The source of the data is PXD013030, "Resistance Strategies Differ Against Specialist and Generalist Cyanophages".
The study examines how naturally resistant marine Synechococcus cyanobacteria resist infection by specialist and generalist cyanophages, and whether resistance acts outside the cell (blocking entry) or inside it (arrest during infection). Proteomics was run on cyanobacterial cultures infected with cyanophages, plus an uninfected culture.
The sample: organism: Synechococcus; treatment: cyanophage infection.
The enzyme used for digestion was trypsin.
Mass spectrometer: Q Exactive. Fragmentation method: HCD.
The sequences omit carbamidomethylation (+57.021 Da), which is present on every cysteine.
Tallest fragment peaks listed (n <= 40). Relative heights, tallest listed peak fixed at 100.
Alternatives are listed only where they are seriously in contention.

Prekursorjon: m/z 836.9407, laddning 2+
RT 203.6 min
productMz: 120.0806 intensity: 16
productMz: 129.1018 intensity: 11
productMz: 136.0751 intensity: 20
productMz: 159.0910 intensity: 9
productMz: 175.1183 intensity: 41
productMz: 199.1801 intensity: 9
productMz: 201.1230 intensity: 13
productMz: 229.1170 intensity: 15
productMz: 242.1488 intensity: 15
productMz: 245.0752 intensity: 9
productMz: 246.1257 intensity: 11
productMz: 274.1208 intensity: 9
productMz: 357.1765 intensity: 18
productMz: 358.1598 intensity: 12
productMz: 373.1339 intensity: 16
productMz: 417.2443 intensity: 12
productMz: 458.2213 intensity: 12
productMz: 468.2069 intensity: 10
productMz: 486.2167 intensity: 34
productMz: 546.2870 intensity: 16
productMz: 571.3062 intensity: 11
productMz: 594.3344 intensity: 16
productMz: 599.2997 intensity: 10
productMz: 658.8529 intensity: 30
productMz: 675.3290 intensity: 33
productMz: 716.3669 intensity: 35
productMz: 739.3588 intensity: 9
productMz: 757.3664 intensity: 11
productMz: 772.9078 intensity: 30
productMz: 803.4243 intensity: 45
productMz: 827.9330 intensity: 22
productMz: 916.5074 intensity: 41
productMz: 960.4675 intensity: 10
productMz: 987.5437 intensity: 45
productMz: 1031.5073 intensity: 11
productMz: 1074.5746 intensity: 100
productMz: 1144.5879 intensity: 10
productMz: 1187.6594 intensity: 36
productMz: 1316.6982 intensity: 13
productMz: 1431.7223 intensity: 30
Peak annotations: 175.1183 [y1], 201.1230 [internal LS], 229.1170 [internal ID], 242.1488 [b3], 245.0752 [internal DQ(deam)], 357.1765 [b4], 358.1598 [internal IDQ(deam)], 417.2443 [y3], 458.2213 [a5], 468.2069 [b5-H2O], 486.2167 [b5], 546.2870 [y4], 571.3062 [a6], 594.3344 [y10++], 599.2997 [b6], 658.8529 [y11++], 675.3290 [y5], 716.3669 [y12++], 739.3588 [b8-H2O], 757.3664 [b8], 772.9078 [y13++], 803.4243 [y6], 827.9330 [p-H2O++], 916.5074 [y7], 987.5437 [y8], 1074.5746 [y9], 1187.6594 [y10], 1316.6982 [y11], 1431.7223 [y12]
Best candidate: GAIDQ(deam)LSALKEEIER
Confidence: 99%
Modified residues: deamidation on Q5; Formula: C71H121N19O27; Calculated mass: 1671.8679 Da; Mass error: -0.6 ppm; Matched intensity: 84%; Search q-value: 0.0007; Order taken from the database: G1-A2, I13-E14